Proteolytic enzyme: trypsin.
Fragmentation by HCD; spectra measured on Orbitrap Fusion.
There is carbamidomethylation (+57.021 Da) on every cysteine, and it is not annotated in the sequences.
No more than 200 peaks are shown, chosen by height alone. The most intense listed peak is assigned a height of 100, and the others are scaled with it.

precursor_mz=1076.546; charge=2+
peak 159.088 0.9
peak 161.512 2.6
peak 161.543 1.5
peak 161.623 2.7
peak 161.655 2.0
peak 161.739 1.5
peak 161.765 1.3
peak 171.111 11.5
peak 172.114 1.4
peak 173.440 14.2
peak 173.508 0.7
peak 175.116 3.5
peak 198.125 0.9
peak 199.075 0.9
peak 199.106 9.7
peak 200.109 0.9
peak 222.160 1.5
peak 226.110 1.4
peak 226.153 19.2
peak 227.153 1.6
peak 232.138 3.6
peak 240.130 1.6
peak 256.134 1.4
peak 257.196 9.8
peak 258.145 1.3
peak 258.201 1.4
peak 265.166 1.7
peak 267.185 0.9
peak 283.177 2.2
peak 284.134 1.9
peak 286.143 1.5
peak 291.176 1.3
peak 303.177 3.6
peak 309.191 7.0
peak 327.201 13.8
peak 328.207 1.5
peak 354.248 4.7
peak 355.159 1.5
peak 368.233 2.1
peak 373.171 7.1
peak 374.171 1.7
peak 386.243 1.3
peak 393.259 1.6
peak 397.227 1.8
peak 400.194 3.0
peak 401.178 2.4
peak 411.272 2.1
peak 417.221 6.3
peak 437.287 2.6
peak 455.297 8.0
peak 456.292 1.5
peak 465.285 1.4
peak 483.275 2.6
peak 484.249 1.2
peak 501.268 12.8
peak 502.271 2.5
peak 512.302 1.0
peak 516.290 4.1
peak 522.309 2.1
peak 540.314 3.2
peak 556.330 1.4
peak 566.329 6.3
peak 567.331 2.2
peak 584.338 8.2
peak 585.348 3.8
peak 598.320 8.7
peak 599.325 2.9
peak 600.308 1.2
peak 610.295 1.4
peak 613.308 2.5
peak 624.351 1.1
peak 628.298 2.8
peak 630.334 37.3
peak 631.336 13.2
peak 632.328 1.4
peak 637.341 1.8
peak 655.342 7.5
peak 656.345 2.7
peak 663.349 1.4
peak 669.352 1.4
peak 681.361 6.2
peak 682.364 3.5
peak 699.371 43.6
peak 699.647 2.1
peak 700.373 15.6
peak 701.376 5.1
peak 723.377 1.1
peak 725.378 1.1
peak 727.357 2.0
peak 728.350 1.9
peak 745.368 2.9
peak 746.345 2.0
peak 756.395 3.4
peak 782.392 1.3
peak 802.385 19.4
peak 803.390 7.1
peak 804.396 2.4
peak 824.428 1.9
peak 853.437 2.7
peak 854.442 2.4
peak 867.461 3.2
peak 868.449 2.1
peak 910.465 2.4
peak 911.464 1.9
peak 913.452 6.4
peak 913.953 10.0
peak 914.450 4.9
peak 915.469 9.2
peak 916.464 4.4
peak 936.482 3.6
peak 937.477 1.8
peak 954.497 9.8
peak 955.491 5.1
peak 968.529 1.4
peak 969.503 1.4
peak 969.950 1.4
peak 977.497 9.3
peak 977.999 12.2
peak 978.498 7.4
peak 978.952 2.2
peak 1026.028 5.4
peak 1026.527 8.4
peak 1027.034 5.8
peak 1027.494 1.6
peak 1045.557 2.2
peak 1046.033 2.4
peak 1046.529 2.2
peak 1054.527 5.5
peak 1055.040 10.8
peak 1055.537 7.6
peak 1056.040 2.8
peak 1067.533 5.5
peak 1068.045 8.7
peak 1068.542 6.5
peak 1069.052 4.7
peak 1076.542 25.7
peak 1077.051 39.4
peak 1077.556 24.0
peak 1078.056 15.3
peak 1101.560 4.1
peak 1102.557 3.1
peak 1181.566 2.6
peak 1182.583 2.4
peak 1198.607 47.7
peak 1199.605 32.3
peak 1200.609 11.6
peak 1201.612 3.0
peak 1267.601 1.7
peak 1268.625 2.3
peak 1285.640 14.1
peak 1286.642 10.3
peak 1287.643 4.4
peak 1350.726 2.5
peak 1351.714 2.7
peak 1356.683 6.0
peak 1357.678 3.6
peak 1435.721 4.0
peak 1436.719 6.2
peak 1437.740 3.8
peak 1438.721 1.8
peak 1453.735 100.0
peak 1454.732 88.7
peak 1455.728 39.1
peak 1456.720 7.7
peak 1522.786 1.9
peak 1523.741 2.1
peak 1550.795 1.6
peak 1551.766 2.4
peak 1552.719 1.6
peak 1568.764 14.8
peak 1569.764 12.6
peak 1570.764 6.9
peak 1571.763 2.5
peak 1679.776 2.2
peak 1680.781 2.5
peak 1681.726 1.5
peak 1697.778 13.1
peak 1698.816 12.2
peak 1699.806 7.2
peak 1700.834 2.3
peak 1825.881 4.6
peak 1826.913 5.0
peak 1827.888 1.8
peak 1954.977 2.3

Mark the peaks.
m/z 171.111: a2
m/z 172.114: a2 isotope
m/z 175.116: y1
m/z 199.106: b2
m/z 200.109: b2 isotope
m/z 232.138: y2
m/z 258.145: internal KE
m/z 286.143: internal LGD
m/z 303.177: y3
m/z 309.191: b3-H2O
m/z 327.201: b3
m/z 328.207: b3 isotope
m/z 368.233: internal KKE-H2O
m/z 373.171: internal KED
m/z 374.171: internal KED isotope
m/z 386.243: internal KKE
m/z 397.227: internal PWL
m/z 400.194: y4-NH3
m/z 417.221: y4
m/z 437.287: b4-H2O
m/z 455.297: b4
m/z 501.268: internal KKED
m/z 502.271: internal KKED isotope
m/z 516.290: y5
m/z 566.329: b5-H2O
m/z 567.331: b5-H2O isotope
m/z 584.338: b5
m/z 598.320: internal PKKED
m/z 599.325: internal PKKED isotope
m/z 613.308: y6-NH3
m/z 630.334: y6
m/z 631.336: y6 isotope
m/z 681.361: b6-H2O
m/z 682.364: b6-H2O isotope
m/z 699.371: b6
m/z 700.373: b6 isotope
m/z 701.376: b6 2nd isotope
m/z 727.357: y14++
m/z 728.350: y7-NH3
m/z 745.368: y7
m/z 802.385: y8
m/z 803.390: y8 isotope
m/z 804.396: y8 2nd isotope
m/z 867.461: b8
m/z 868.449: b16++
m/z 913.452: y17++
m/z 913.953: y17++ isotope
m/z 914.450: y17++ 2nd isotope
m/z 915.469: y9
m/z 936.482: b9-H2O
m/z 937.477: b9-H2O isotope
m/z 954.497: b9
m/z 977.497: y18++
m/z 977.999: y18++ isotope
m/z 978.498: y18++ 2nd isotope
m/z 1026.028: y19++
m/z 1026.527: y19++ isotope
m/z 1027.034: y19++ 2nd isotope
m/z 1067.533: p-H2O++
m/z 1068.045: p-NH3++
m/z 1068.542: p-NH3++ isotope
m/z 1069.052: p-NH3++ 2nd isotope
m/z 1076.542: p++
m/z 1077.051: p++ isotope
m/z 1077.556: p++ 2nd isotope
m/z 1078.056: p++ 3rd isotope
m/z 1101.560: y10
m/z 1102.557: y10 isotope
m/z 1181.566: y11-NH3
m/z 1198.607: y11
m/z 1199.605: y11 isotope
m/z 1200.609: y11 2nd isotope
m/z 1201.612: y11 3rd isotope
m/z 1267.601: y12-H2O
m/z 1268.625: y12-NH3
m/z 1285.640: y12
m/z 1286.642: y12 isotope
m/z 1287.643: y12 2nd isotope
m/z 1350.726: b12
m/z 1356.683: y13
m/z 1357.678: y13 isotope
m/z 1435.721: y14-H2O
m/z 1436.719: y14-NH3
m/z 1453.735: y14
m/z 1454.732: y14 isotope
m/z 1455.728: y14 2nd isotope
m/z 1456.720: y14 3rd isotope
m/z 1522.786: b14
m/z 1568.764: y15
m/z 1569.764: y15 isotope
m/z 1570.764: y15 2nd isotope
m/z 1571.763: y15 3rd isotope
m/z 1679.776: y16-H2O
m/z 1680.781: y16-NH3
m/z 1697.778: y16
m/z 1825.881: y17

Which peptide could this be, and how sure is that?
1. TPKKEDPASPWLGDNVNAGR (prob. 0.99)

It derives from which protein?
Major outer membrane protein (HMPREF0397_1003, D5RCR8), residues 74 to 93.

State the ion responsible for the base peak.
m/z 1453.735 is y14: the last 14 residues (PASPWLGDNVNAGR), charge 1+.

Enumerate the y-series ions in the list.
y1, y2, y3, y4, y5, y6, y7, y8, y9, y10, y11, y12, y13, y14, y15, y16, y17, y18 and y19.

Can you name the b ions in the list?
b2, b3, b4, b5, b6, b8, b9, b12, b14 and b16.